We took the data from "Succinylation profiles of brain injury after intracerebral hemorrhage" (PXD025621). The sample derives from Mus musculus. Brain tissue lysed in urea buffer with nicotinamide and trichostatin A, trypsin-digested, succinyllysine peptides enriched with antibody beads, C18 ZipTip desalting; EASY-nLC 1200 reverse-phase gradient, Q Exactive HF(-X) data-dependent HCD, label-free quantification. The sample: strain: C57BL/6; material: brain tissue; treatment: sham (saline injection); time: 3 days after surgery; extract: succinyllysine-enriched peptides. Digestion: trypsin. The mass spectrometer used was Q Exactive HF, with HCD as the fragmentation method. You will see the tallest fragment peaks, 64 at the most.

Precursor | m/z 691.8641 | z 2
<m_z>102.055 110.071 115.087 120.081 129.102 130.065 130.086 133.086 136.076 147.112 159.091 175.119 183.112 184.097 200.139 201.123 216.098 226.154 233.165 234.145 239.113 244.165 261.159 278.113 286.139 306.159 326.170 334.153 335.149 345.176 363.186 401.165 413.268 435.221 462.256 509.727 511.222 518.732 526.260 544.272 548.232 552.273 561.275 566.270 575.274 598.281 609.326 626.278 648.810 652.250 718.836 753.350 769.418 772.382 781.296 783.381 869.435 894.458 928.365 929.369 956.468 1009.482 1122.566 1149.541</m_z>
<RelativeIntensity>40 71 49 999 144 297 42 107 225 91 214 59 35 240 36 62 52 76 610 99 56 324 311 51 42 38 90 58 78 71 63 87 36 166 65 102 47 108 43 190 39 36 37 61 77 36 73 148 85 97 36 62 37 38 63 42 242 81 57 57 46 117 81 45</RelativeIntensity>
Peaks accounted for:
147.112 → y1 +K
234.145 → y2 +S
363.186 → y3 +E
462.256 → y4 +V
609.326 → y5 +F
894.458 → y7 +GK[+100.0160]
1009.482 → y8 +D
1122.566 → y9 +I
261.159 → b2 +LF
129.102 → y1-H2O
130.086 → y1-NH3
345.176 → y3-H2O
233.165 → a2
286.139 → int IDG
401.165 → int DGK[+100.0160]
548.232 → int DGK[+100.0160]F
102.055 → Imm-E
120.081 → Imm-F
Candidate: LFIDGK[+100.0160]FVESK
Probability correct: 99%
Not ruled out: none close
Mods: succinylation on K6
Share of listed intensity explained: 42%
Source protein: Methylmalonate-semialdehyde/malonate-semialdehyde dehydrogenase [acylating], mitochondrial (Aldh6a1, Q9EQ20)
Observed mass: 1381.714 Da
Further peaks fit a co-eluting peptide: THNSALEYNIFEGMEC[+57.0215]R [z=3] - y1 175.119, b2 239.113, y2 335.149, b5 511.222, y5 652.250, b7 753.350, y6 781.296, y7 928.365